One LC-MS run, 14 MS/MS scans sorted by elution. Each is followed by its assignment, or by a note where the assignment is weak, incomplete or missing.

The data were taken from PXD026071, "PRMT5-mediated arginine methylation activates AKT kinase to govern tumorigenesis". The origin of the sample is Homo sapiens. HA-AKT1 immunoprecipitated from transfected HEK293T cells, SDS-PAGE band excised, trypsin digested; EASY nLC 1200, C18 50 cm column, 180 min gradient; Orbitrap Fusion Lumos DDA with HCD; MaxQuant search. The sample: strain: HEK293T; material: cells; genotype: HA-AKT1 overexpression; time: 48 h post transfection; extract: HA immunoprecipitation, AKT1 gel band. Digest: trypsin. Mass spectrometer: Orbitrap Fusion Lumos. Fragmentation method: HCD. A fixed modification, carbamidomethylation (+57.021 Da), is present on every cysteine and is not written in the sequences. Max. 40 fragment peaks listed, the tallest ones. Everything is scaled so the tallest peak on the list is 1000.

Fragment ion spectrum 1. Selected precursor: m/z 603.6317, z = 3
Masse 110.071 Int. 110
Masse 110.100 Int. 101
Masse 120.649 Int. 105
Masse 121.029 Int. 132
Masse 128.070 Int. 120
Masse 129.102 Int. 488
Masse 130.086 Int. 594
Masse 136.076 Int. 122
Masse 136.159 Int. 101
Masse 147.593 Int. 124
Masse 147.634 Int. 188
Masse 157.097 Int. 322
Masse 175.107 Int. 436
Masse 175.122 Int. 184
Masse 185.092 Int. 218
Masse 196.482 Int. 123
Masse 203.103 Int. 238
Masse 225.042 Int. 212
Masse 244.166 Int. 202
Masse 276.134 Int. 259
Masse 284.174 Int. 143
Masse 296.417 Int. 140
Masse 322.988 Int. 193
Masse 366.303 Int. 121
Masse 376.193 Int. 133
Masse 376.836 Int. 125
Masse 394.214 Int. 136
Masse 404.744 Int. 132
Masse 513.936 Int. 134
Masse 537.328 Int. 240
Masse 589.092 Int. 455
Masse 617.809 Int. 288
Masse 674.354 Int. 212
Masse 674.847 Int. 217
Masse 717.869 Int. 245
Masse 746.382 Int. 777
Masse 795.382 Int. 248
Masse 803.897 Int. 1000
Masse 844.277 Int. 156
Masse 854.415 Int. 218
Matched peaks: 175.122 (y1), 617.809 (y11^2), 674.354 (y12^2), 717.869 (y13^2), 746.382 (y14^2), 803.897 (y15^2), 854.415 (y16^2), 203.103 (b2), 394.214 (y7-17^2), 795.382 (y15-17^2), 185.092 (b2-18), 175.107 (a2)
Interpretation: TTDGSLQNTSSEGSRLR (strong)

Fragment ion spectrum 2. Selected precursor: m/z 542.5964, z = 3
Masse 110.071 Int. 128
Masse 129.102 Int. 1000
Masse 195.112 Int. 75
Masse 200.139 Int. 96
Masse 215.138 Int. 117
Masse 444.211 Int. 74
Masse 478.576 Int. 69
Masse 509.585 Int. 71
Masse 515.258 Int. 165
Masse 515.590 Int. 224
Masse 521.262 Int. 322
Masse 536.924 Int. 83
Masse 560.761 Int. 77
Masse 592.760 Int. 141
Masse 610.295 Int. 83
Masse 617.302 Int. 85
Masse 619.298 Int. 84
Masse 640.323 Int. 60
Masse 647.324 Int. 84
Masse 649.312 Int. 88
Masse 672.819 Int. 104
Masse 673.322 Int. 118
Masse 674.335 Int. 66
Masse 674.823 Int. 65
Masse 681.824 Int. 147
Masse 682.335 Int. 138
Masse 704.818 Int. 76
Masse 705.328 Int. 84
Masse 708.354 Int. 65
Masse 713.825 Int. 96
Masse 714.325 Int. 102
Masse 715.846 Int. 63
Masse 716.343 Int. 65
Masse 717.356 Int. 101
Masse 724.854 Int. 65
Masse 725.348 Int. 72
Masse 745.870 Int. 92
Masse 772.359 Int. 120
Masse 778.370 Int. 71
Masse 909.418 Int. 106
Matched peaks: 195.112 (y3^2), 717.356 (y6), 610.295 (y11^2), 909.418 (b8), 619.298 (b11^2), 536.924 (precursor-17^3)
Interpretation: YKDESSKAQAEVDR (weak)

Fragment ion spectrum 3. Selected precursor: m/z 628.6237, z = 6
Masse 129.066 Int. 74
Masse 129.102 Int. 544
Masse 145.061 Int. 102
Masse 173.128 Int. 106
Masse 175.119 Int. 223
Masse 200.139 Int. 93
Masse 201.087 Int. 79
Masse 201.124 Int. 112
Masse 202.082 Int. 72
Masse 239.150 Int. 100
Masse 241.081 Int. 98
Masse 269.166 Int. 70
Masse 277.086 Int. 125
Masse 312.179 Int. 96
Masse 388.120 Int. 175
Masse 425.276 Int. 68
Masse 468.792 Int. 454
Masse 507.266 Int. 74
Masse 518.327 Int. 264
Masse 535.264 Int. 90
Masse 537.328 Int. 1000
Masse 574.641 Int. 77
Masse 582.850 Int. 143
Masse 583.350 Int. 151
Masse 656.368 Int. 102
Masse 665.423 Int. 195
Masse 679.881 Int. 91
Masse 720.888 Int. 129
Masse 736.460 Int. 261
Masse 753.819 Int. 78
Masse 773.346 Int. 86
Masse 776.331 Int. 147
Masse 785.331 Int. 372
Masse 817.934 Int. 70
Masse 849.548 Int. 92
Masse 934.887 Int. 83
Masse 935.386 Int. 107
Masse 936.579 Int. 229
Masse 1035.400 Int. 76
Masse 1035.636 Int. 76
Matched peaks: 175.119 (y1), 312.179 (y2), 537.328 (y4), 269.166 (y4^2), 665.423 (y5), 736.460 (y6), 849.548 (y7), 425.276 (y7^2), 936.579 (y8), 468.792 (y8^2), 518.327 (y9^2), 582.850 (y10^2), 656.368 (y11^2), 720.888 (y12^2), 1035.400 (b8), 785.331 (b13^2), 934.887 (b16^2), 239.150 (b2-18), 129.066 (internal GA), 145.061 (internal SG), 173.128 (internal SL-28), 200.139 (internal AK), 201.087 (internal AE), 201.124 (internal SL), 202.082 (internal NS), 277.086 (internal EM(ox)), 583.350 (y10^2+i), 935.386 (b16^2+i)
Interpretation: KQEEEEM(ox)DFRSGSPSDNSGAEEM(ox)EVSLAKPKHR (strong)

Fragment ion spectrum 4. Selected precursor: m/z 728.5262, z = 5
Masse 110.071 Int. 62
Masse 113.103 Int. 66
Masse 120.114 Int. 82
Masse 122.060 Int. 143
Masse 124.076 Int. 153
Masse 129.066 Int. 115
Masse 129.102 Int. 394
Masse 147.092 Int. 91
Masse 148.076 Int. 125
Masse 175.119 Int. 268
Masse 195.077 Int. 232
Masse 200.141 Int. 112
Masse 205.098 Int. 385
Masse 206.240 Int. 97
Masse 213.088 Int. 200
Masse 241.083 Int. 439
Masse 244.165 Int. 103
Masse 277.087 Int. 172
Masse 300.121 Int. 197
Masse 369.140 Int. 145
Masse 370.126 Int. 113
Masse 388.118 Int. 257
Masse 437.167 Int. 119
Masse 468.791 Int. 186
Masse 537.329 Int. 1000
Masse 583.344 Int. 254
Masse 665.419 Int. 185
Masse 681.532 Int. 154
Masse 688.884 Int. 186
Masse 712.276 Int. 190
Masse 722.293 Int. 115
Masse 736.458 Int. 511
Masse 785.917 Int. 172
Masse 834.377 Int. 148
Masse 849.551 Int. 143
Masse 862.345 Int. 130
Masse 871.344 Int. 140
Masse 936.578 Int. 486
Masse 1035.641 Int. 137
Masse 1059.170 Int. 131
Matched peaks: 175.119 (y1), 537.329 (y4), 665.419 (y5), 736.458 (y6), 849.551 (y7), 936.578 (y8), 468.791 (y8^2), 1035.641 (y9), 241.083 (b2-17), 369.140 (b3-18), 370.126 (b3-17), 712.276 (b12-18^2), 129.066 (internal GA), 200.141 (internal AK), 277.087 (internal EM(ox)), 300.121 (internal PSD), 110.071 (immonium H)
Interpretation: QEEEEM(ox)DFRSGSPSDNSGAEEM(ox)EVSLAKPKHR (weak)

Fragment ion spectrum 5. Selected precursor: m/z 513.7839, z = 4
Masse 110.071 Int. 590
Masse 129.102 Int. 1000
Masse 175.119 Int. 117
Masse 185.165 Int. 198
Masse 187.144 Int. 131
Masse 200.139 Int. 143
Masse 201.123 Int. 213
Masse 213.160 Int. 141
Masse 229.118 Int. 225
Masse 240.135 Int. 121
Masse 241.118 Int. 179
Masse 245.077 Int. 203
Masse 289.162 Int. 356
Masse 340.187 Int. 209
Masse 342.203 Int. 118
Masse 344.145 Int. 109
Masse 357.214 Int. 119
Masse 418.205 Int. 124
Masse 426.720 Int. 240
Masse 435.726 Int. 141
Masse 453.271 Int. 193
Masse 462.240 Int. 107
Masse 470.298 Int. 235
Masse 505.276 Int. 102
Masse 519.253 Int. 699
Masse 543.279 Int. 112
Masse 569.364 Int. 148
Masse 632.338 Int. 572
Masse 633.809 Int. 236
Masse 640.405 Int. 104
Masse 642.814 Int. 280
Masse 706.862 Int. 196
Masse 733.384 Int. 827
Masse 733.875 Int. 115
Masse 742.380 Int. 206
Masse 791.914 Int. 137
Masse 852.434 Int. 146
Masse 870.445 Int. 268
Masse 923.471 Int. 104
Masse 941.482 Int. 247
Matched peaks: 175.119 (y1), 289.162 (y2), 418.205 (y3), 519.253 (y4), 632.338 (y5), 733.384 (y6), 870.445 (y7), 435.726 (y7^2), 941.482 (y8), 642.814 (y11^2), 706.862 (y12^2), 742.380 (y13^2), 791.914 (y14^2), 357.214 (b3), 470.298 (b4), 569.364 (b5), 640.405 (b6), 852.434 (y7-18), 426.720 (y7-18^2), 923.471 (y8-18), 462.240 (y8-18^2), 633.809 (y11-18^2), 240.135 (b2-18), 241.118 (b2-17), 340.187 (b3-17), 453.271 (b4-17), 185.165 (internal VI-28), 200.139 (internal AK), 201.123 (internal EV-28), 213.160 (internal VI), 229.118 (internal EV), 245.077 (internal DE), 342.203 (internal EVI), 344.145 (internal DEV), 110.071 (immonium H)
Interpretation: KEVIVAKDEVAHTLTENR (very strong)

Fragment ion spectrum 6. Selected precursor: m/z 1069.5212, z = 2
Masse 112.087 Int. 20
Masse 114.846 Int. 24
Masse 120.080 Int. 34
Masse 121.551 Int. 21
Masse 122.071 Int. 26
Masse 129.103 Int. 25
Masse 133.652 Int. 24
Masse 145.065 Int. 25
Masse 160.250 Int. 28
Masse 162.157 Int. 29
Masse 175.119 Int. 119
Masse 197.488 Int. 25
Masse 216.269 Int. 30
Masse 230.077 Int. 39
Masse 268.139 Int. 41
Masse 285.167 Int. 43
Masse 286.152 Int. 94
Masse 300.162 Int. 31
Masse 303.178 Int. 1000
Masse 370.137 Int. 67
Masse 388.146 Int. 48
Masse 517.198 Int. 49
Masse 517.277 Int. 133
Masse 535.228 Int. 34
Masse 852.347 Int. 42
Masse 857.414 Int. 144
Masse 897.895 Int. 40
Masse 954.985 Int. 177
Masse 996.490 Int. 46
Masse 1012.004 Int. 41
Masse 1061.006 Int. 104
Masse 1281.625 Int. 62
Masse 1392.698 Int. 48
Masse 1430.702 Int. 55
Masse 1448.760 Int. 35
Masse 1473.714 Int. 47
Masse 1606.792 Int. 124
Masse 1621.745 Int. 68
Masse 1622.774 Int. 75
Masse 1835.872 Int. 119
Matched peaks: 175.119 (y1), 303.178 (y2), 517.277 (y4), 857.414 (y7), 954.985 (y16^2), 230.077 (b2), 388.146 (b4), 996.490 (b9), 1281.625 (b11), 1621.745 (b14), 1835.872 (b16), 285.167 (y2-18), 286.152 (y2-17), 1473.714 (y12-17), 370.137 (b4-18), 517.198 (b5-18), 1061.006 (precursor-17^2), 112.087 (immonium R-17), 120.080 (immonium F)
Interpretation: NDGTFIGYKERPQDVDQR (strong)

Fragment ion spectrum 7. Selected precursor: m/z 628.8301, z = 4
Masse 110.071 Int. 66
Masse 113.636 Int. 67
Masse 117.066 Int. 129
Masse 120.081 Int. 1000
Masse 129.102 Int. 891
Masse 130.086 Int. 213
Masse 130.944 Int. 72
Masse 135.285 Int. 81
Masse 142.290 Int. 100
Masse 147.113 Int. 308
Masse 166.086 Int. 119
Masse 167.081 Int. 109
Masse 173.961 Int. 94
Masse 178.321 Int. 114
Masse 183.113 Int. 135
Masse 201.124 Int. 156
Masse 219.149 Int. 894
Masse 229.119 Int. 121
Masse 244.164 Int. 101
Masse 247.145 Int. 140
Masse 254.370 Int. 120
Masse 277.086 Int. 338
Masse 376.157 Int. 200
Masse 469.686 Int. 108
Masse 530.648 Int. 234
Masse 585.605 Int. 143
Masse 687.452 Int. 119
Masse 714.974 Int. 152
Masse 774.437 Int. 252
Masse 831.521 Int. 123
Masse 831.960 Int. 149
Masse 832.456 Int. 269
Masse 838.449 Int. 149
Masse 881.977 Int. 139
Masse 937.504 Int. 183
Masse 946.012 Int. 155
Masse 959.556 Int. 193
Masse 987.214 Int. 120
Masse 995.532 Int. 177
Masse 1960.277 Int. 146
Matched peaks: 147.113 (y1), 687.452 (y6), 831.521 (y8), 959.556 (y10), 774.437 (y15^2), 831.960 (y16^2), 946.012 (y18^2), 995.532 (y19^2), 247.145 (b2), 129.102 (y1-18), 130.086 (y1-17), 201.124 (y2-17), 937.504 (y18-17^2), 219.149 (a2), 229.119 (internal EV), 277.086 (internal M(ox)E), 376.157 (internal VM(ox)E), 120.081 (immonium F), 832.456 (y16^2+i)
Interpretation: FVM(ox)EVEVDGQKFQGAGSNKKVAK (strong)

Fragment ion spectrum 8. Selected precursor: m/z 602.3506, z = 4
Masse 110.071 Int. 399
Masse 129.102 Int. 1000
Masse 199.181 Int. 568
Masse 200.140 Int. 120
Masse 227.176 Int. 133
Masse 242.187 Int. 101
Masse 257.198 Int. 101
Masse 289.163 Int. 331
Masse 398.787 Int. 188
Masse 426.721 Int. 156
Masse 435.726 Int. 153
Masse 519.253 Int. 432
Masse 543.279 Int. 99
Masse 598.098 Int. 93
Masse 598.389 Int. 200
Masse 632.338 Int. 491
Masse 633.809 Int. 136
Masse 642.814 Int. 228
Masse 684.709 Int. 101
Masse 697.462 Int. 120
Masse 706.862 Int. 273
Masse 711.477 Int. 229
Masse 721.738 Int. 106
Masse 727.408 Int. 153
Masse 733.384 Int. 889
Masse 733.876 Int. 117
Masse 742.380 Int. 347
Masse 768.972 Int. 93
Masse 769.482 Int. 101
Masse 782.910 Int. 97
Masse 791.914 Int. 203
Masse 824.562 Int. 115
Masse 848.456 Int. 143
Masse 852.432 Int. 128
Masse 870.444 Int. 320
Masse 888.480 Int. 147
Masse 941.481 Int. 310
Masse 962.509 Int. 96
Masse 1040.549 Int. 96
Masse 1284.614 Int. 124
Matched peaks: 289.163 (y2), 519.253 (y4), 632.338 (y5), 733.384 (y6), 870.444 (y7), 435.726 (y7^2), 941.481 (y8), 1040.549 (y9), 1284.614 (y11), 642.814 (y11^2), 706.862 (y12^2), 742.380 (y13^2), 791.914 (y14^2), 848.456 (y15^2), 962.509 (y17^2), 684.709 (y18^3), 727.408 (y19^3), 227.176 (b2), 242.187 (b4^2), 711.477 (b6), 824.562 (b7), 768.972 (b14^2), 852.432 (y7-18), 426.721 (y7-18^2), 633.809 (y11-18^2), 782.910 (y14-18^2), 199.181 (a2), 598.098 (precursor-17^4), 200.140 (internal AK), 257.198 (internal KK), 110.071 (immonium H)
Interpretation: ILKKEVIVAKDEVAHTLTENR (very strong)

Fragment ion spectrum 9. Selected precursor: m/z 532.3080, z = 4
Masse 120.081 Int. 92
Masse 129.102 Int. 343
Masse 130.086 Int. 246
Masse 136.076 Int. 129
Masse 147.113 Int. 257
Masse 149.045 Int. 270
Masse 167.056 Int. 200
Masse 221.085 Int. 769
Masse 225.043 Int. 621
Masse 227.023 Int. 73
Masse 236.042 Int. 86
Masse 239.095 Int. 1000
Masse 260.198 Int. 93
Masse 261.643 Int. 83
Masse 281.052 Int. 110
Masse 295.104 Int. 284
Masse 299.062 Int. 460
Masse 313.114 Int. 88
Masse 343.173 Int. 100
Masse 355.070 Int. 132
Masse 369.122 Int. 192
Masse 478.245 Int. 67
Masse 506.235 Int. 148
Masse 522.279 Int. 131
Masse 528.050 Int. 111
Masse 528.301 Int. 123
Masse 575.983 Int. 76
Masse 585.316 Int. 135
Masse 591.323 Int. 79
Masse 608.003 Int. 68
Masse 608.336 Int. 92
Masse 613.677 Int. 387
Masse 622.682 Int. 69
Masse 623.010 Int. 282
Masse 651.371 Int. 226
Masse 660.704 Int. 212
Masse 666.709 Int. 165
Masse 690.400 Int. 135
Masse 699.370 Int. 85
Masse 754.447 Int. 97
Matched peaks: 147.113 (y1), 260.198 (y2), 690.400 (y10^2), 754.447 (y11^2), 343.173 (b3), 506.235 (b4), 585.316 (b13^3), 623.010 (b14^3), 660.704 (b15^3), 129.102 (y1-18), 130.086 (y1-17), 528.050 (precursor-17^4), 120.081 (immonium F), 136.076 (immonium Y), 528.301 (precursor-17^4+i)
Interpretation: RGEYIKTWRPRYFLLK (strong)

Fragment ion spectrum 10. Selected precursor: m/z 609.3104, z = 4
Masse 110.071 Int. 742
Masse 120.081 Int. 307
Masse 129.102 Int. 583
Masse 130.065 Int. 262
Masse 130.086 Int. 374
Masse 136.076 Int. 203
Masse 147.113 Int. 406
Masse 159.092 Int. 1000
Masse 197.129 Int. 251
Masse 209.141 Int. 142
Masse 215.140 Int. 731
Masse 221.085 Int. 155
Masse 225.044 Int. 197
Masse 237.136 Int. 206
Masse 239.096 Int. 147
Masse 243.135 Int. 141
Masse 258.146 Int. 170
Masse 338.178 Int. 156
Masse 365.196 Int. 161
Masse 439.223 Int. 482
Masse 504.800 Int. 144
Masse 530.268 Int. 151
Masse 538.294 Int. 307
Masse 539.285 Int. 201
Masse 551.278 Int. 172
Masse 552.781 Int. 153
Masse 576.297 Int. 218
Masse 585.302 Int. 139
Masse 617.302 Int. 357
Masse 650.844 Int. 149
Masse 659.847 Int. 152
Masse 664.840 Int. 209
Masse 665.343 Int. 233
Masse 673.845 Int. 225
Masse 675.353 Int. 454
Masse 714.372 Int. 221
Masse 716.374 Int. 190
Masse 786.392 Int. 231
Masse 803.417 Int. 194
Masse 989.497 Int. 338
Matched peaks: 147.113 (y1), 439.223 (y3), 538.294 (y4), 675.353 (y5), 338.178 (y5^2), 803.417 (y6), 989.497 (y7), 243.135 (b2), 617.302 (b10^2), 673.845 (b11^2), 129.102 (y1-18), 130.086 (y1-17), 258.146 (y2-18), 786.392 (y6-17), 664.840 (b11-18^2), 714.372 (b12-18^2), 215.140 (a2), 209.141 (internal HV-28), 237.136 (internal HV), 365.196 (internal QHV), 551.278 (internal VWQH), 110.071 (immonium H), 120.081 (immonium F), 136.076 (immonium Y), 159.092 (immonium W), 665.343 (b11-18^2+i)
Interpretation: EIM(ox)QHRFFAGIVWQHVYEK (very strong)

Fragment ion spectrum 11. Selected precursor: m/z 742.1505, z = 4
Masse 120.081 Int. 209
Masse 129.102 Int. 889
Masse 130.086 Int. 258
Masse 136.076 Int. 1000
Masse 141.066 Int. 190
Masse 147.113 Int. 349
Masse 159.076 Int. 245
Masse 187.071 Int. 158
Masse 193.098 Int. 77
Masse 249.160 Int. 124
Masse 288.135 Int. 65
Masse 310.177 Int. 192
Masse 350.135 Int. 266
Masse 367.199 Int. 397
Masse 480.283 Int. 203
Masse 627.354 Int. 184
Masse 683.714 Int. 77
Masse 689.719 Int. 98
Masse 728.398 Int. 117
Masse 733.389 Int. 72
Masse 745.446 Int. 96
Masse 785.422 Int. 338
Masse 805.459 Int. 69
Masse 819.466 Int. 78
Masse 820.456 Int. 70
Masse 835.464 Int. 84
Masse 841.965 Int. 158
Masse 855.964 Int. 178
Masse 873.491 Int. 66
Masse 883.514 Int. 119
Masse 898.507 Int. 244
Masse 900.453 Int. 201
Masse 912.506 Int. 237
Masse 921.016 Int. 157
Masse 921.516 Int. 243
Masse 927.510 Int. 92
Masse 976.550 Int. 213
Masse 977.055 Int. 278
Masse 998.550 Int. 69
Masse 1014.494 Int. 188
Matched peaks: 147.113 (y1), 310.177 (y2), 367.199 (y3), 480.283 (y4), 627.354 (y5), 728.398 (y6), 785.422 (y7), 900.453 (y8), 1014.494 (y9), 187.071 (b2), 350.135 (b3), 855.964 (b13^2), 912.506 (b14^2), 976.550 (b15^2), 129.102 (y1-18), 130.086 (y1-17), 159.076 (a2), 288.135 (internal TW), 120.081 (immonium F), 136.076 (immonium Y), 977.055 (b15^2+i)
Interpretation: GEYIKTWRPRYFLLKNDGTFIGYK (very strong)

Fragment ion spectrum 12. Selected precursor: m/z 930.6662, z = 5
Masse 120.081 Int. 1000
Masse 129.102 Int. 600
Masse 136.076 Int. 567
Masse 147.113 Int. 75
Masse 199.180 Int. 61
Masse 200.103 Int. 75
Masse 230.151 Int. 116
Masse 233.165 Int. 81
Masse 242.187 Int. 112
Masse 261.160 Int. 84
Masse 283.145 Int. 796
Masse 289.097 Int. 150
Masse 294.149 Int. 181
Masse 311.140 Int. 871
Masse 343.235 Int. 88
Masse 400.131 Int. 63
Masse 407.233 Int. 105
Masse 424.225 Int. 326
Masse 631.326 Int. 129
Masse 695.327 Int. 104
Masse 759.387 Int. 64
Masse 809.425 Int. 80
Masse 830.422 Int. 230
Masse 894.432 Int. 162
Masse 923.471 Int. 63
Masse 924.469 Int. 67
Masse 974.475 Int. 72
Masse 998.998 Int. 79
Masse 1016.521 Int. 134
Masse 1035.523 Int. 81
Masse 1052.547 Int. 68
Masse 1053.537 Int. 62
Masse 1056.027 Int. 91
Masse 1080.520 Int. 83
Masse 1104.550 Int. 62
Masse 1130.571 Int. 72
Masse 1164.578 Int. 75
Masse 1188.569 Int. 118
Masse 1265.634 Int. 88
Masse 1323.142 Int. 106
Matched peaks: 147.113 (y1), 294.149 (y2), 407.233 (y3), 695.327 (y5), 1080.520 (y9), 311.140 (b2), 424.225 (b3), 1052.547 (b9), 129.102 (y1-18), 230.151 (y2-64), 343.235 (y3-64), 631.326 (y5-64), 759.387 (y6-64), 830.422 (y7-64), 1016.521 (y9-64), 1035.523 (b9-17), 283.145 (a2), 200.103 (internal AQ), 233.165 (internal FL-28), 242.187 (internal LK), 261.160 (internal FL), 289.097 (internal QC), 120.081 (immonium F), 136.076 (immonium Y)
Interpretation: YFLLKNDGTFIGYKERPQDVDQREAPLNNFSVAQCQLM(ox)K (weak)

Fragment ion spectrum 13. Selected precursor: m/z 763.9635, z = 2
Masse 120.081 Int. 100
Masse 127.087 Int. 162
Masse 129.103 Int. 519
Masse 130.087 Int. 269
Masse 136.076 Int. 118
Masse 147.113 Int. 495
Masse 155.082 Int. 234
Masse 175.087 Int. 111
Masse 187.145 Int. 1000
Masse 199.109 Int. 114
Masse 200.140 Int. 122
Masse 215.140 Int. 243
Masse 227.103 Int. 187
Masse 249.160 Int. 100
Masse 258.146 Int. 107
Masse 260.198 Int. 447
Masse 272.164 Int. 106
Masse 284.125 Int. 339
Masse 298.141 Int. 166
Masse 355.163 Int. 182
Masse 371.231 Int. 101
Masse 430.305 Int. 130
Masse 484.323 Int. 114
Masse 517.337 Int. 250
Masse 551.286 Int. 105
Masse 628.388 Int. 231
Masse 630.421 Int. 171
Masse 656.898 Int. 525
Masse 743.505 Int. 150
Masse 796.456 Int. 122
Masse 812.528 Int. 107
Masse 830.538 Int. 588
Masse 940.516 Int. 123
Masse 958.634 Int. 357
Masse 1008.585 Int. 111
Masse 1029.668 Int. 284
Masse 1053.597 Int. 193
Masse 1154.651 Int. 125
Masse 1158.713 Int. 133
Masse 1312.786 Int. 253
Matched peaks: 147.113 (y1), 260.198 (y2), 430.305 (y4), 517.337 (y5), 630.421 (y6), 743.505 (y7), 830.538 (y8), 958.634 (y9), 1029.668 (y10), 1158.713 (y11), 628.388 (y12^2), 1312.786 (y13), 656.898 (y13^2), 215.140 (b2), 272.164 (b3), 1154.651 (b12), 129.103 (y1-18), 130.087 (y1-17), 812.528 (y8-18), 551.286 (b6-18), 187.145 (a2), 127.087 (internal GP-28), 155.082 (internal GP), 199.109 (internal PE-28), 200.140 (internal AK), 227.103 (internal PE), 258.146 (internal LSG), 284.125 (internal GPE), 298.141 (internal PEA), 355.163 (internal GPEA), 371.231 (internal LLSG)
Interpretation: TLGPEAKSLLSGLLK (very strong)

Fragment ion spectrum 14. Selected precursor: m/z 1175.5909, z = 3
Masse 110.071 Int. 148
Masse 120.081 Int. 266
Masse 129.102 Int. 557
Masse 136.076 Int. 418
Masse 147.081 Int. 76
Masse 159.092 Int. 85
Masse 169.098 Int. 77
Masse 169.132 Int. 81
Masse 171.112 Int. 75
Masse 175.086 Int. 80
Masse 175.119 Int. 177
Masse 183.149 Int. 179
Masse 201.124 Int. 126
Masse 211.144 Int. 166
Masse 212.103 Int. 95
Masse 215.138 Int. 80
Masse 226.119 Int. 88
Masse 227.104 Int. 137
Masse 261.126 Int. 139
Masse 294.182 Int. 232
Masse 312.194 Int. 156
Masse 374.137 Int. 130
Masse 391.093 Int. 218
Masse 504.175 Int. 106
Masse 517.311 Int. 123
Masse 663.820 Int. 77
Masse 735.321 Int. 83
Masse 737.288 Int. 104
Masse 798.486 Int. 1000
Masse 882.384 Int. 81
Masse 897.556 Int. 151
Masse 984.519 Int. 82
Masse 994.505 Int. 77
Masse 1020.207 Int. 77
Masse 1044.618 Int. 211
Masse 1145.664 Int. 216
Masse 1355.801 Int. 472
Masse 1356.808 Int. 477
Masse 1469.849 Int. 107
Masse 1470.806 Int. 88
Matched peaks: 175.119 (y1), 517.311 (y5), 798.486 (y8), 897.556 (y9), 1044.618 (y10), 1145.664 (y11), 1355.801 (y13), 1469.849 (y14), 261.126 (b2), 882.384 (b7), 169.098 (internal PA), 183.149 (internal PL-28), 211.144 (internal PL), 212.103 (internal NP), 215.138 (internal LT), 227.104 (internal PE), 294.182 (internal PLT-18), 312.194 (internal PLT), 374.137 (internal PEM(ox)), 391.093 (internal CDD), 504.175 (internal LCDD), 120.081 (immonium F), 1356.808 (y13+i)
Interpretation: LM(ox)TPEM(ox)FSEILCDDLDLNPLTFVPAIASAIR (strong)